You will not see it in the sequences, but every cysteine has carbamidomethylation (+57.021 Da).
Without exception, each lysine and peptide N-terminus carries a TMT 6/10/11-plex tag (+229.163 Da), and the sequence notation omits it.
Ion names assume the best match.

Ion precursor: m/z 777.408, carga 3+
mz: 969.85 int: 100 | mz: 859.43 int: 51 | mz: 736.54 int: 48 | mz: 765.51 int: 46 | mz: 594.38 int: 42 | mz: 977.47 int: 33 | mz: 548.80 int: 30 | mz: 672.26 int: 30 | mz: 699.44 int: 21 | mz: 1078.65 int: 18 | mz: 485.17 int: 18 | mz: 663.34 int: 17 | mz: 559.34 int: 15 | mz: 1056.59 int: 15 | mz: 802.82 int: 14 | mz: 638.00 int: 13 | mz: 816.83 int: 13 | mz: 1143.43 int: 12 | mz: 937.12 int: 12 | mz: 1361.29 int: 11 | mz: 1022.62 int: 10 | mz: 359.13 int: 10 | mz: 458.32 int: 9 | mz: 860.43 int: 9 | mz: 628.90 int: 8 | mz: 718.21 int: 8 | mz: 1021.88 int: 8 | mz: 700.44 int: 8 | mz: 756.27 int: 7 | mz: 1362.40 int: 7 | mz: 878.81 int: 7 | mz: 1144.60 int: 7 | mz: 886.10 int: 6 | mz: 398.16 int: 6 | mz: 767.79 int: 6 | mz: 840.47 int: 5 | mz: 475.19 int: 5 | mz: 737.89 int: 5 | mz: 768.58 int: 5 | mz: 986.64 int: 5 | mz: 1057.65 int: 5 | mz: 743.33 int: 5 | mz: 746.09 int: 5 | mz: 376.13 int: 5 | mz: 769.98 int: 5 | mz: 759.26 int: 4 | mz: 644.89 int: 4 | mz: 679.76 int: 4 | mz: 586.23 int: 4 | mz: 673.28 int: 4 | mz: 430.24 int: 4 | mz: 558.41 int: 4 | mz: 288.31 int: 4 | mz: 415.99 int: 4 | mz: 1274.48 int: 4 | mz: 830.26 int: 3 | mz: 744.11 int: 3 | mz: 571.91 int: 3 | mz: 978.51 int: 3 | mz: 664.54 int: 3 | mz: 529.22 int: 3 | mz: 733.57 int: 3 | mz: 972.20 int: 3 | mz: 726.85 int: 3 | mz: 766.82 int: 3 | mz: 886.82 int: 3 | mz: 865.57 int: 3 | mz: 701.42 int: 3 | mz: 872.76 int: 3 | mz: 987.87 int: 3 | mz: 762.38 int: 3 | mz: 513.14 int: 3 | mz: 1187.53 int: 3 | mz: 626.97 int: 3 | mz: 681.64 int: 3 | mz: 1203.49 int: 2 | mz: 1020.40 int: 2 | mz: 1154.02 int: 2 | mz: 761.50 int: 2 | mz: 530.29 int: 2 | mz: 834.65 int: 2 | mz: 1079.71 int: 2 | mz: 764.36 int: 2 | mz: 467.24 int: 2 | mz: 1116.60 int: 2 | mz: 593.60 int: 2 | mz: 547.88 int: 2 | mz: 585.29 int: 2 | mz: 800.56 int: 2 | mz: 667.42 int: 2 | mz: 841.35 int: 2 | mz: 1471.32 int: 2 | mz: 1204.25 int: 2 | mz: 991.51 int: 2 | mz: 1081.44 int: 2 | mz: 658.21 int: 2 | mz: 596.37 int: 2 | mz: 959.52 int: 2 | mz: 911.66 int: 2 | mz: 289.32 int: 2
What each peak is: {"288.31": "y2", "359.13": "y3", "458.32": "y4", "559.34": "y5", "672.26": "y6", "743.33": "y7", "485.17": "y9 2+", "1056.59": "y10", "1143.43": "y11", "736.54": "y14 2+", "816.83": "y15 2+", "586.23": "b3", "699.44": "b4", "859.43": "b5", "1116.60": "b7", "1187.53": "b8", "594.38": "b8 2+", "1274.48": "b9", "638.00": "b9 2+", "937.12": "b15 2+", "1078.65": "b18 2+", "628.90": "b9-H2O 2+", "977.47": "b16-H2O 2+", "558.41": "a3", "673.28": "y6 M+1", "700.44": "b4 M+1", "860.43": "b5 M+1", "1057.65": "y10 M+1", "1144.60": "y11 M+1"}
Best match: QEVICPCASSPEALTVAIR (very strong, 99%)
PTMs: only the fixed ones | Chemical formula: C96[13C]4H169N26[15N]O32S2 | Theoretical neutral mass: 2329.1973 Da | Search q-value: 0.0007 | Neutral mass: 2329.202 Da | Residues whose order the peaks leave open: Q1-V3, P6-C7, P11-E12

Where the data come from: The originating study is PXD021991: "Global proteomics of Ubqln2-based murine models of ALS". The study covers Homo sapiens and Mus musculus. Conditions of this sample: material: hippocampus; tmt channels: Ubqln2 knockout and wild type littermates mixed; method: TMT10-plex SPS-MS3, Orbitrap Fusion; fraction: 3. Enzymatic digestion was performed using trypsin. MS/MS fragmentation: CID. Low-resolution MS/MS; allow 0.5 m/z on fragment masses.